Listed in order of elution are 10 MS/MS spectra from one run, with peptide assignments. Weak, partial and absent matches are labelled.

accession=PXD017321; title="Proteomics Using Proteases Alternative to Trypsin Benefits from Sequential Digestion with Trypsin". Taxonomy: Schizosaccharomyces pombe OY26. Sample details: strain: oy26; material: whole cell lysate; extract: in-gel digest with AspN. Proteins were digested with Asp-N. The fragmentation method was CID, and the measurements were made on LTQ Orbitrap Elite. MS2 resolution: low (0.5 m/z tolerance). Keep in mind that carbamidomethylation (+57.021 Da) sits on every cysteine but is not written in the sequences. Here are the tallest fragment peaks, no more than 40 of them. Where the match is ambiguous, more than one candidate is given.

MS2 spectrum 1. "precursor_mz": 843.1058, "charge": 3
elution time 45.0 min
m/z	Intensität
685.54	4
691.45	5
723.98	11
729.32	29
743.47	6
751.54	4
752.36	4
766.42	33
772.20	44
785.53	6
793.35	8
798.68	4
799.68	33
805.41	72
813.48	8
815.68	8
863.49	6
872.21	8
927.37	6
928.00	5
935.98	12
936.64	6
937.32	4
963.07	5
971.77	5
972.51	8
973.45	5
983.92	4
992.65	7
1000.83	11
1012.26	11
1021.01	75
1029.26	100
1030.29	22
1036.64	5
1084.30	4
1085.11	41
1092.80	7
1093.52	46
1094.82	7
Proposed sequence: DVKKGEKNSIVTSYNRNFTGRN
Conf.: low, 60%
Fragment annotation: 729.32 y19(3+), 785.53 b7, 935.98 y16(2+), 1000.83 y17(2+), 1029.26 y18(2+), 1093.52 y19(2+)

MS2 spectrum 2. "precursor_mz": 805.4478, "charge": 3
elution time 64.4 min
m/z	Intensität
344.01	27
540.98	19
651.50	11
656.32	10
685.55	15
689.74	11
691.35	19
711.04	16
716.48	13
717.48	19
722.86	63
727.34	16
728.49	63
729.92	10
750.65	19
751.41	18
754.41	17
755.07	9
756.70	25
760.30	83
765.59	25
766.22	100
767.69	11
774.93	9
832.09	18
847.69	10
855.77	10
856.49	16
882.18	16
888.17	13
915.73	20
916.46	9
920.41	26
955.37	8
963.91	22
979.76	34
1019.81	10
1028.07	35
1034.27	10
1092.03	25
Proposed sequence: DLDIKAAKPKPENKLTYQQLT
Conf.: high, 99%
Fragment annotation: 344.01 b3, 540.98 b10(2+), 656.32 b6, 691.35 y18(3+), 711.04 b13(2+), 727.34 b7, 728.49 b19(3+), 766.22 b14-18(2+) or b20(3+), 774.93 b14(2+), 882.18 b16(2+), 915.73 y16(2+), 963.91 b17(2+), 979.76 y17(2+), 1092.03 b19(2+)

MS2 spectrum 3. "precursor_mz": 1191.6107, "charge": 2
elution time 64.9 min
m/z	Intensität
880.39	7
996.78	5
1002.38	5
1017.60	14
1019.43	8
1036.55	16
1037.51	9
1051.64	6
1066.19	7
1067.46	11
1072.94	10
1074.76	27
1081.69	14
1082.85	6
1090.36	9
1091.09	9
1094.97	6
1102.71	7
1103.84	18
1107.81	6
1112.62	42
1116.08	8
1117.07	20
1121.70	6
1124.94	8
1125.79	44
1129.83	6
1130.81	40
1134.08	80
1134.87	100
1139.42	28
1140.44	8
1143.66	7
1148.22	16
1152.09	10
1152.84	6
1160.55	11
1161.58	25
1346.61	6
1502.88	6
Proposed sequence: DAGITYTLTGHSERRTIFKES
Conf.: fairly high, 90%
Fragment annotation: 880.39 y7, 1019.43 y8-17, 1036.55 y8, 1037.51 y8 iso1, 1074.76 b19(2+), 1112.62 b11-18, 1134.08 y20(2+), 1346.61 b13, 1502.88 b14

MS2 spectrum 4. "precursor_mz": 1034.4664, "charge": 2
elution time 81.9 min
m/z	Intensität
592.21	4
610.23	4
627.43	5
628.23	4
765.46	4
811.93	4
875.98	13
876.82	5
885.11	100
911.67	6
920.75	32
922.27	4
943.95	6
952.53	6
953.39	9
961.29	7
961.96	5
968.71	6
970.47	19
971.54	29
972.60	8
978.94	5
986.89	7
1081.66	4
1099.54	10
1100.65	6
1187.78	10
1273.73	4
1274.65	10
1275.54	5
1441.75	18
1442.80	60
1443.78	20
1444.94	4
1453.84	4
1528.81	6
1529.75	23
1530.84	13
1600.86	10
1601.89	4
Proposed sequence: DNAPAASPASSEPRTFSSFE
Conf.: fairly high, 90%
Fragment annotation: 610.23 b7-17, 627.43 b7, 953.39 y8-17, 970.47 y8, 1099.54 y9, 1100.65 y9 iso1, 1273.73 y11, 1441.75 y13, 1528.81 y14

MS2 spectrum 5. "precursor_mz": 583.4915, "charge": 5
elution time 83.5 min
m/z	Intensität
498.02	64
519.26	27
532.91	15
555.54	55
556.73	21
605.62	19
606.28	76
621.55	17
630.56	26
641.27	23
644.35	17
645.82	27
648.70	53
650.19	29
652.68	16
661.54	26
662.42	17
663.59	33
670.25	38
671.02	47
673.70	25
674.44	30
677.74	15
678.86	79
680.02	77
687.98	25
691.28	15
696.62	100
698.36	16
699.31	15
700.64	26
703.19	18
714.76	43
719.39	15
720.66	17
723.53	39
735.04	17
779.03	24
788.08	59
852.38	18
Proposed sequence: DSNYHFLRPEVSEETDFKLSSTKAL
Conf.: fairly high, 90%
Fragment annotation: 498.02 y9(2+), 519.26 y5, 555.54 y10(2+), 606.28 y6, 630.56 b10(2+), 670.25 y12(2+), 719.39 y7, 723.53 b12(2+), 735.04 y13(2+), 788.08 b13(2+), 852.38 b14(2+)

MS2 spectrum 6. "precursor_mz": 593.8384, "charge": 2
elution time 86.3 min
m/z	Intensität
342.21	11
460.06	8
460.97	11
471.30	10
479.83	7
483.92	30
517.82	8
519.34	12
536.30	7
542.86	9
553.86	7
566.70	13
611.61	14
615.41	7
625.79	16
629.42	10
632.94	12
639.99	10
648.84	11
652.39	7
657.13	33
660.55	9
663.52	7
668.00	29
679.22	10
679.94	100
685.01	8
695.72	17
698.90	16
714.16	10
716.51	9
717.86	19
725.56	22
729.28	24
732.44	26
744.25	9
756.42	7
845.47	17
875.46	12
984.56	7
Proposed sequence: DLLIENKASAL
Conf.: fairly high, 85%
Fragment annotation: 342.21 b3, 479.83 y9(2+), 536.30 y10(2+), 732.44 y7, 845.47 y8, 984.56 b9

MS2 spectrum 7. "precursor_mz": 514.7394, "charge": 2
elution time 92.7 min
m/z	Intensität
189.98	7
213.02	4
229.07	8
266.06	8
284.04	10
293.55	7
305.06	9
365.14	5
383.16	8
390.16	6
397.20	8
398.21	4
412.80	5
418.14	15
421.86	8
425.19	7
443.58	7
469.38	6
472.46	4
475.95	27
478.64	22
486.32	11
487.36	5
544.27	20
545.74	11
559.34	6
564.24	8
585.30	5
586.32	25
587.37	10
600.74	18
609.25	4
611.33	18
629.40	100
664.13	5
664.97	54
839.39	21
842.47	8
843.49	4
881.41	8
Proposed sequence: [Acetyl]-M[Oxidation]DLVNHLE
Conf.: fairly high, 90%
Fragment annotation: 189.98 b1, 305.06 b2, 390.16 a3, 398.21 y3, 418.14 b3, 611.33 y5, 839.39 y7, 881.41 b7

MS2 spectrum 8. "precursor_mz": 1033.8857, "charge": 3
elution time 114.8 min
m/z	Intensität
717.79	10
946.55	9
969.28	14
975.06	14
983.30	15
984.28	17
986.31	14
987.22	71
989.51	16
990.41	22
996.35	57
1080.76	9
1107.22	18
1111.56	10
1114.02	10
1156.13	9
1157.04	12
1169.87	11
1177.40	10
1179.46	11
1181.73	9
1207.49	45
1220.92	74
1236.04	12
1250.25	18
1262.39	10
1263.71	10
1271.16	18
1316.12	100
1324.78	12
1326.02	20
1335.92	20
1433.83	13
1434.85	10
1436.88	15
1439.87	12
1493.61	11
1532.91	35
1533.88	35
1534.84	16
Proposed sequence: DSIEALEYVSRGLVKPYYKVQPFSTLP
Conf.: fairly high, 90%
Fragment annotation: 717.79 b13(2+), 1156.13 b20(2+), 1263.71 b11, 1324.78 y11-18, 1433.83 b13, 1434.85 b13 iso1, 1439.87 y12, 1532.91 b14, 1533.88 b14 iso1

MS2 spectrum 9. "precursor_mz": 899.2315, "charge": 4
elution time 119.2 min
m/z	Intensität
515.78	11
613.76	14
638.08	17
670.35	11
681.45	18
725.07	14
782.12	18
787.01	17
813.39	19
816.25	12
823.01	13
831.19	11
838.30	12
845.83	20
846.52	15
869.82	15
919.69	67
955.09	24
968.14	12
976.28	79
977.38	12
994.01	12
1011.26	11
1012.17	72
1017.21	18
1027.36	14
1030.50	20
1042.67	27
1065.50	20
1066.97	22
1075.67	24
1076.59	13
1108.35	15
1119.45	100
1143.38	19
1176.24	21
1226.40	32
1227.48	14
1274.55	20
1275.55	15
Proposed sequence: [Acetyl]-TEKARTVSDLTISQAIFELSSPFLENKSQKAL
Conf.: fairly high, 90%
Fragment annotation: 515.78 b9(2+) or y9(2+), 681.45 y12(2+), 725.07 y13(2+), 787.01 b14(2+), 845.83 y15(2+), 919.69 y16(2+), 976.28 y17(2+), 1017.21 b18(2+), 1030.50 y9 or b9, 1075.67 y19(2+), 1119.45 y20(2+), 1143.38 b10, 1226.40 y22(2+), 1274.55 y11, 1275.55 y11 iso1

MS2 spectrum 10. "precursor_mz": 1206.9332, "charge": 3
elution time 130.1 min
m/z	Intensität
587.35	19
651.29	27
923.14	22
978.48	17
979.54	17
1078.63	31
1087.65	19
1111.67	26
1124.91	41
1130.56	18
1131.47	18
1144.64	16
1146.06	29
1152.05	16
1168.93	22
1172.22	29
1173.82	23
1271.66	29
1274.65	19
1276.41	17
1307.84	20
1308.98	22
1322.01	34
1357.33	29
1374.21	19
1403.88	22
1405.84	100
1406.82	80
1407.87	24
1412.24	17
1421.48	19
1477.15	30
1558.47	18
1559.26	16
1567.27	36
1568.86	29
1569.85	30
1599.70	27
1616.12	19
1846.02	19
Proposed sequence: [Acetyl]-M[Oxidation]EANFQQAVKKLVNDFEYPTESLREAVKEF
Conf.: fairly high, 90%
Fragment annotation: 651.29 b5, 923.14 y15(2+), 978.48 b8, 1078.63 y9, 1152.05 b29(3+), 1405.84 y12, 1406.82 y12 iso1, 1558.47 y26(2+), 1568.86 y13, 1569.85 y13 iso1